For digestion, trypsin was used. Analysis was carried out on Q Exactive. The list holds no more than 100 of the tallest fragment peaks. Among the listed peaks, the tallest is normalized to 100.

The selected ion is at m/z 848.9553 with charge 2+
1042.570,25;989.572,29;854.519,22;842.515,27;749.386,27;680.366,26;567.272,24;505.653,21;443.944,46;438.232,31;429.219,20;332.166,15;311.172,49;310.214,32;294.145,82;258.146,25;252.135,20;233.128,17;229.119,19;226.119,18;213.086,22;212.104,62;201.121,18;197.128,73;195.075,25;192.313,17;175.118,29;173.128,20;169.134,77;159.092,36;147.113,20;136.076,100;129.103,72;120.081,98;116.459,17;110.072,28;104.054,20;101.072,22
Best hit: NPVYSFPVILESGFK, 0.99
PTMs: none
Theoretical neutral mass: 1695.8872 Da
Mass error: +5.2 ppm
Bond coverage: 6 of 14
From protein: DegT/DnrJ/EryC1/StrS aminotransferase (HMPREF9195_01883, A0AA87NLL1)
Position in protein: 260-274
Neutral mass: 1695.896 Da
Order not shown by the fragments: N1-P2, Y4-F6, P7-I9, L10-E11, S12-F14
Assigned peaks:
- y1, 147.113
- y4, 438.232
- y6, 680.366
- y9, 989.572
- b2, 212.104
- b3, 311.172
- y1-H2O, 129.103
- b2-NH3, 195.075
- b3-NH3, 294.145
- PV-CO internal, 169.134
- PV internal, 197.128
- PVI internal, 310.214
- F immonium, 120.081
- Y immonium, 136.076